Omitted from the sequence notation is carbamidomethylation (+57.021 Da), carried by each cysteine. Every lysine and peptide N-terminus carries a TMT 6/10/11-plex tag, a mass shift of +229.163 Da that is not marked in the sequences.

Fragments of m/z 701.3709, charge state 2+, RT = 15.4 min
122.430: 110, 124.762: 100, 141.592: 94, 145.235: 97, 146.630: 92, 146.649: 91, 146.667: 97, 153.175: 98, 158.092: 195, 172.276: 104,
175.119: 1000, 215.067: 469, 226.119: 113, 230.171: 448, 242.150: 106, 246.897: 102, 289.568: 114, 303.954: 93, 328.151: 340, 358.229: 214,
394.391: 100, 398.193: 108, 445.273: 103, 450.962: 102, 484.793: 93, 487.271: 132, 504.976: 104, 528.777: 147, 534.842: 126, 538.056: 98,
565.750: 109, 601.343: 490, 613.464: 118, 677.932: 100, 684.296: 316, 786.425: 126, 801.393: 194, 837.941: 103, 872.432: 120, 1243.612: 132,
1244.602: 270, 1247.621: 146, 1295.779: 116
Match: QEEQGAQVQR, 99%
Molecular formula: C54[13C]4H97N18[15N]O21 | Precursor mass error: +4.4 ppm | Explained intensity: 39% | Bonds covered: 6 of 9 | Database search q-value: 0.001 | From protein: Calcium-binding and coiled-coil domain-containing protein 1 (Calcoco1, Q8CGU1) | Organism: Mus musculus | Residues whose order the peaks leave open: Q4-G5, Q7-Q9
Annotation:
y1-NH3: 158.092
y1: 175.119
cleaved tag: 230.171
b1: 358.229
b2: 487.271
y5: 601.343
y7: 786.425
b5: 801.393
b6: 872.432

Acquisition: The analysed material came from Mus musculus. Conditions of this sample: material: spinal cord, Triton X-100 insoluble fraction; extract: 0.5% Triton X-100 insoluble fraction. Digestion of the proteins employed trypsin. Data were collected on Orbitrap Fusion Lumos.